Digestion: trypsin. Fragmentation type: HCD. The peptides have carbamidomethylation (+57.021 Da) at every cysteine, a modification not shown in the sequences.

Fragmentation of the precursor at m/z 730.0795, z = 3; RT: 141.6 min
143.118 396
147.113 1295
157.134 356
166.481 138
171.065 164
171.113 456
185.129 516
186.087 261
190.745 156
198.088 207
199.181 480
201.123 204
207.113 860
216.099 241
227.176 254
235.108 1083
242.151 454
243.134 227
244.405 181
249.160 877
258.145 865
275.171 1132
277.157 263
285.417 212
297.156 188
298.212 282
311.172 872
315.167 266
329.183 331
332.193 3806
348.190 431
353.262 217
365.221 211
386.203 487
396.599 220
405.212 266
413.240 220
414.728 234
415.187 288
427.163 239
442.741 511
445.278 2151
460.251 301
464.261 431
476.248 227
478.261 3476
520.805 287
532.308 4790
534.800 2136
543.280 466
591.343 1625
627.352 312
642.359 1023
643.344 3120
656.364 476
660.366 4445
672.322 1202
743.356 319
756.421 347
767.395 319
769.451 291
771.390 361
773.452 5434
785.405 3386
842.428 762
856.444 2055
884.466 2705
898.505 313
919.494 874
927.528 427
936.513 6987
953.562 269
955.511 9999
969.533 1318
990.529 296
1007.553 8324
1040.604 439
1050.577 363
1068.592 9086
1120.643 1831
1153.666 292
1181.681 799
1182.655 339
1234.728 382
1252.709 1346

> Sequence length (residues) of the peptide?
20 residues.

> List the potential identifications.
  GLEDKEIVALIAYLQSLGQK (near certain, 99%)

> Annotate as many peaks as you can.
y1 147.113; y2 275.171; y3 332.193; y4 445.278; y5 532.308; y6 660.366; y7 773.452; y8 936.513; y9 1007.553; y10 1120.643; b2 171.113; b4 415.187; b5 543.280; b6 672.322; b7 785.405; b8 884.466; b8++ 442.741; b9 955.511; b9++ 478.261; b10 1068.592; b10++ 534.800; b11 1181.681; b11++ 591.343; b12 1252.709; y2-NH3 258.145; y3-NH3 315.167; y6-H2O 642.359; y6-NH3 643.344; y7-NH3 756.421; y8-NH3 919.494; y8-NH3++ 460.251; y9-NH3 990.529; b7-H2O 767.395; b10-H2O 1050.577; a2 143.118; a10 1040.604; internal-AL-CO 157.134; internal-AL 185.129; internal-GQ 186.087; internal-QS-H2O 198.088; internal-LI-CO 199.181; internal-SL 201.123; internal-AY-CO 207.113; internal-QS 216.099; internal-LI 227.176; internal-AY 235.108; internal-LQ 242.151; internal-LE 243.134; internal-YL-CO 249.160; internal-YL 277.157; internal-ALI 298.212; internal-LQS-H2O 311.172; internal-LQS 329.183; internal-IAY 348.190; internal-QSLG 386.203; internal-YLQ 405.212; internal-EIVA 413.240; internal-AYLQ 476.248